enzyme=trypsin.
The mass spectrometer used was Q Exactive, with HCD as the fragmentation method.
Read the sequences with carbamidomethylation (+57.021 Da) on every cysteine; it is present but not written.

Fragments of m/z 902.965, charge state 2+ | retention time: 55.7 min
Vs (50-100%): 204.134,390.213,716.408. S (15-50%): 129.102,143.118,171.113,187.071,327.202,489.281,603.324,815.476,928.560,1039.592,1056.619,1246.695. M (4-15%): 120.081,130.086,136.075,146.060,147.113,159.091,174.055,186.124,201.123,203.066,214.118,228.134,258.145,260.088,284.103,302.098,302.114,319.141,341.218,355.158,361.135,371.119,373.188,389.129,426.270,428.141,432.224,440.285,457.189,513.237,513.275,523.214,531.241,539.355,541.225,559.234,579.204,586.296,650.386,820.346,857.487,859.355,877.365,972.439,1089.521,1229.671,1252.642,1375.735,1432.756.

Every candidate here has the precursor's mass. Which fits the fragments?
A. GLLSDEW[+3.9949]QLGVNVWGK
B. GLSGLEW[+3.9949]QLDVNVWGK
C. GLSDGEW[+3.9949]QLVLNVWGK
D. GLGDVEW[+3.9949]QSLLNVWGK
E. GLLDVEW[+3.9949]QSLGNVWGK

Option C. Ion types: b and y; matched: 6 for A, 7 for B, 17 for C, 9 for D and 6 for E.

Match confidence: highly likely, 90%
Fragment ions: y1-H2O 129.102; y1-NH3 130.086; a2 143.118; y1 147.113; imm W 159.091; b2 171.113; y2-H2O 186.124; int. GE 187.071; int. LS 201.123; int. SD 203.066; y2 204.134; int. NV 214.118; int. LN 228.134; b3 258.145; int. SDG 260.088; int. DGE 302.098; int. W[+3.9949]Q 319.141; int. VLN 327.202; int. QLV 341.218; b4-H2O 355.158; y3-NH3 373.188; int. SDGE 389.129; y3 390.213; int. VLNV 426.270; int. W[+3.9949]QL 432.224; int. LVLN 440.285; y4 489.281; a6 531.241; b6-H2O 541.225; b6 559.234; y5-NH3 586.296; y5 603.324; y6 716.408; y7 815.476; b8-H2O 859.355; b8 877.365; y8 928.560; b9-H2O 972.439; y9-NH3 1039.592; y9 1056.619; b10 1089.521; y10-NH3 1229.671; y10 1246.695; y11 1375.735; y12 1432.756